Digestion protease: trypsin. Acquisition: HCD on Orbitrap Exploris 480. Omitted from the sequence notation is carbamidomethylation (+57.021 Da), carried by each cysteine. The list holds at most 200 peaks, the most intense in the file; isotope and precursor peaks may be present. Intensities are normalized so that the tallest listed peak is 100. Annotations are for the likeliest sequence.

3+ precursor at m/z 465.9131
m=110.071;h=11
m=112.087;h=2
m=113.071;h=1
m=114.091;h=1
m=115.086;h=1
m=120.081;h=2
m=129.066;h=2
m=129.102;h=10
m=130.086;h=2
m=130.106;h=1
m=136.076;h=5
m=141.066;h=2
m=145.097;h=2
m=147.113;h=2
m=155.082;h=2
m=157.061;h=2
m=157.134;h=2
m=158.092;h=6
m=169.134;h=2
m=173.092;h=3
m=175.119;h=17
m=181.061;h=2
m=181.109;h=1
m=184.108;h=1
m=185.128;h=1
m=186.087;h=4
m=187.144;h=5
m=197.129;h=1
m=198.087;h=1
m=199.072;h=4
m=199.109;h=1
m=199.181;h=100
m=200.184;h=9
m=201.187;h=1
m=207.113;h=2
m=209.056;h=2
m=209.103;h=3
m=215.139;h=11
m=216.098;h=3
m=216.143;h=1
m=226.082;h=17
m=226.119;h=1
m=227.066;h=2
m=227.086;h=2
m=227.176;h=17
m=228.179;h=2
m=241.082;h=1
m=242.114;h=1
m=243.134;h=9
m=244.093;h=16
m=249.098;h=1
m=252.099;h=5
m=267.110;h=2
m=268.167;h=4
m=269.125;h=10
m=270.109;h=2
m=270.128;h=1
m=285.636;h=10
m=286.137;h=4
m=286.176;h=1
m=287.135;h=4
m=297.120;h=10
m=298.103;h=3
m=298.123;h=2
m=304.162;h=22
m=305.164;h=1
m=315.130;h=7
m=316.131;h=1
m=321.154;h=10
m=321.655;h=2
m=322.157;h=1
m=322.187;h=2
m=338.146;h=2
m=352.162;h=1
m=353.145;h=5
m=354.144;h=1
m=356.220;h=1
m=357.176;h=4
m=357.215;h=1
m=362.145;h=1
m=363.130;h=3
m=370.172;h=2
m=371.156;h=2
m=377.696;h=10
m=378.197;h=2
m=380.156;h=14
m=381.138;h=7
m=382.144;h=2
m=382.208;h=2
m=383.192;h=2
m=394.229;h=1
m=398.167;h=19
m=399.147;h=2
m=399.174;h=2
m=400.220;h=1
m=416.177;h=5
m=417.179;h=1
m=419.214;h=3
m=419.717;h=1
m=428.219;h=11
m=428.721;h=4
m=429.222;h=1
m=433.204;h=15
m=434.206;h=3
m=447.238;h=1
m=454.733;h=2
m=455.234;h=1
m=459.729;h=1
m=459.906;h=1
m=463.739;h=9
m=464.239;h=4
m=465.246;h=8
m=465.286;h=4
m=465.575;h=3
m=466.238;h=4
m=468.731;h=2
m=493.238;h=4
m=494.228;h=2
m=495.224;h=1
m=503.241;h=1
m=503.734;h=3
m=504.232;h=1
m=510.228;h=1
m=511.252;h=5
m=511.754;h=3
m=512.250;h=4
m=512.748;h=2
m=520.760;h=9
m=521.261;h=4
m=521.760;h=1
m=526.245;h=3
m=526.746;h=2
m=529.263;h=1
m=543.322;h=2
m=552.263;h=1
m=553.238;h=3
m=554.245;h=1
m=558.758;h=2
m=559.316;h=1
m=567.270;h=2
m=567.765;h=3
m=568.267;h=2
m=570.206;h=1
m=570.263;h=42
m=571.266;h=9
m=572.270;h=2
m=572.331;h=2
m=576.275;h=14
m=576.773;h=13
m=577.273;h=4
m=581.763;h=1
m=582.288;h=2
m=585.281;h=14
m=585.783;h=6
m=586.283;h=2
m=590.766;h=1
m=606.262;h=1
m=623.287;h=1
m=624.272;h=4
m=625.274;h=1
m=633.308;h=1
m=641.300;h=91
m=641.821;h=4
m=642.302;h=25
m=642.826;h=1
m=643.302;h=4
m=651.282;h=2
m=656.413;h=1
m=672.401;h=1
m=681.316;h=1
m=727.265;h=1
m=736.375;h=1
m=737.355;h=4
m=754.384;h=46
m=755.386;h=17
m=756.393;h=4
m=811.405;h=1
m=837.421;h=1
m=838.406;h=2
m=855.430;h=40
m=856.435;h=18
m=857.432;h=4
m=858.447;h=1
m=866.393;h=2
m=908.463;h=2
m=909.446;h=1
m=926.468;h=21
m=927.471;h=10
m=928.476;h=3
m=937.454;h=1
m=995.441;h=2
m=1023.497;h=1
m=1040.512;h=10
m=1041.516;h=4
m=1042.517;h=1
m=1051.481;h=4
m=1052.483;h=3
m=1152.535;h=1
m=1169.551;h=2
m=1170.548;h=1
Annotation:
  175.119 y1
  304.162 y2
  433.204 y3
  570.263 y4
  285.636 y4++
  641.300 y5
  321.154 y5++
  754.384 y6
  377.696 y6++
  855.430 y7
  428.219 y7++
  926.468 y8
  463.739 y8++
  1040.512 y9
  520.760 y9++
  1169.551 y10
  585.281 y10++
  641.821 y11++
  227.176 b2
  356.220 b3
  158.092 y1-NH3
  287.135 y2-NH3
  416.177 y3-NH3
  553.238 y4-NH3
  623.287 y5-H2O
  624.272 y5-NH3
  736.375 y6-H2O
  737.355 y6-NH3
  837.421 y7-H2O
  838.406 y7-NH3
  419.214 y7-H2O++
  908.463 y8-H2O
  909.446 y8-NH3
  454.733 y8-H2O++
  1152.535 y10-NH3
  576.275 y10-H2O++
  633.308 y11-NH3++
  199.181 a2
  459.906 precursor-H2O+++
  145.097 internal-AT-CO
  155.082 internal-AT-H2O
  157.134 internal-IA-CO
  173.092 internal-AT
  181.109 internal-AH-CO
  185.128 internal-IA
  186.087 internal-NA
  187.144 internal-TI-CO
  197.129 internal-TI-H2O
  209.103 internal-AH
  215.139 internal-TI
  216.098 internal-EN-CO
  226.082 internal-EN-H2O
  243.134 internal-IE
  244.093 internal-EN
  249.098 internal-HE-H2O
  267.110 internal-HE
  268.167 internal-ATI-H2O
  286.176 internal-ATI
  297.120 internal-ENA-H2O
  315.130 internal-ENA
  322.187 internal-IAH
  338.146 internal-AHE
  357.176 internal-IEN
  357.215 internal-ATIA
  400.220 internal-NATI
  110.071 imm(H)
  112.087 imm(R-NH3)
  200.184 a2 isotope
  201.187 a2 2nd isotope
  216.143 internal-TI isotope
  227.086 internal-EN-H2O isotope
  228.179 b2 isotope
  286.137 y4++ isotope
  298.123 internal-ENA-H2O isotope
  305.164 y2 isotope
  316.131 internal-ENA isotope
  321.655 y5++ isotope
  322.157 y5++ 2nd isotope
  378.197 y6++ isotope
  417.179 y3-NH3 isotope
  419.717 y7-H2O++ isotope
  428.721 y7++ isotope
  429.222 y7++ 2nd isotope
  434.206 y3 isotope
  455.234 y8-H2O++ isotope
  464.239 y8++ isotope
  521.261 y9++ isotope
  521.760 y9++ 2nd isotope
  554.245 y4-NH3 isotope
  571.266 y4 isotope
  572.270 y4 2nd isotope
  576.773 y10-H2O++ isotope
  577.273 y10-H2O++ 2nd isotope
  585.783 y10++ isotope
  586.283 y10++ 2nd isotope
  625.274 y5-NH3 isotope
  642.302 y5 isotope
  643.302 y5 2nd isotope
  755.386 y6 isotope
  756.393 y6 2nd isotope
  856.435 y7 isotope
  857.432 y7 2nd isotope
  927.471 y8 isotope
  928.476 y8 2nd isotope
  1041.516 y9 isotope
  1042.517 y9 2nd isotope
  1170.548 y10 isotope
Plausible peptides:
1) LIENATIAHEER, 99%
Modified residues: none
Calculated mass: 1394.7154 Da
Error: +1.5 ppm
Matched intensity: 78%
Bonds covered: 11 of 11
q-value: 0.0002
Neutral mass: 1394.717 Da
Order not fixed by the main ion series: none